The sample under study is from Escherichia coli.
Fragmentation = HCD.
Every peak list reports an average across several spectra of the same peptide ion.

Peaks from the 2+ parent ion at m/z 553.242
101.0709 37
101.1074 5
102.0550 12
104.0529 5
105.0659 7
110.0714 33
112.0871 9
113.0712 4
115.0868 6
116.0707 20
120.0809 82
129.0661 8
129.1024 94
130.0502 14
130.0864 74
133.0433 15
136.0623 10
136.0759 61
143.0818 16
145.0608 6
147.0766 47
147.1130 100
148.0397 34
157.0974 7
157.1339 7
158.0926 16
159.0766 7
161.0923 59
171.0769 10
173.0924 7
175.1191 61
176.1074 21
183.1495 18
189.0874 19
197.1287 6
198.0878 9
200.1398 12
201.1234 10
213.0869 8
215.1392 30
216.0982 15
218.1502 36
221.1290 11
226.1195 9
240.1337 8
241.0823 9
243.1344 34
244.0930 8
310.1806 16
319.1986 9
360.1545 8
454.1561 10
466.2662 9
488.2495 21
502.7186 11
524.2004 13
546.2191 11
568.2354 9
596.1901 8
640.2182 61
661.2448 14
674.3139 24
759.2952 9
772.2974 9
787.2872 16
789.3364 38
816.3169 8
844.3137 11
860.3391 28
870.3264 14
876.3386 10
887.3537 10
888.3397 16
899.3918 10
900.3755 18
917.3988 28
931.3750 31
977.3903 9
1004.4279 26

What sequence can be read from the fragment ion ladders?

The 2+ precursor at m/z 553.242 corresponds to a neutral mass of 1104.469 Da.

y-ion ladder, read starting at the C-terminus, from H2O plus a proton (19.018):
y1 147.1130: +128.0952 = K
y2 218.1502: +71.0372 = A
y3 319.1986: +101.0484 = T
y4 466.2662: +147.0676 = F
y? 674.3139: +208.0477 = an unassigned stretch
y? 789.3364: +115.0225 = D
y? 917.3988: +128.0624 = Q
y? 1004.4279: +87.0291 = S
Whole peptide (MH+) minus the last y ion: 101.05 = T

b ladder as read from the N-terminus, with a proton (1.007) as the base:
b2 189.0874: +188.0801 = a gap that fits G + M, or S + T (order open)
b? 640.2182: +451.1308 = an unassigned stretch
b? 787.2872: +147.0690 = F
b? 888.3397: +101.0525 = T
Step from the last b ion to MH+ less water: 199.13 = a gap that fits A + K (order open)

The steps fix TSQD(208.0477 Da)FTAK, where a mass stands for residues that they leave open.

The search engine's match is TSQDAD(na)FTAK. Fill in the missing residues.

AD(na) weighs 208.046, for the gap of 208.0477.
Peptide mass: 1104.470 Da (calculated).

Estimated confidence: 0.99
Peak identities: [(147.1130, "y1"), (218.1502, "y2"), (319.1986, "y3"), (466.2662, "y4"), (674.3139, "y6"), (789.3364, "y7"), (917.3988, "y8"), (1004.4279, "y9"), (502.7186, "y9++"), (189.0874, "b2"), (640.2182, "b6"), (787.2872, "b7"), (888.3397, "b8"), (129.1024, "y1-H2O"), (130.0864, "y1-NH3"), (200.1398, "y2-H2O"), (201.1234, "y2-NH3"), (899.3918, "y8-H2O"), (900.3755, "y8-NH3"), (171.0769, "b2-H2O"), (870.3264, "b8-H2O"), (161.0923, "a2"), (759.2952, "a7"), (860.3391, "a8"), (173.0924, "TA internal"), (198.0878, "SQ-H2O internal"), (216.0982, "SQ internal"), (244.0930, "QD internal"), (101.0709, "imm Q"), (101.1074, "imm K"), (120.0809, "imm F")]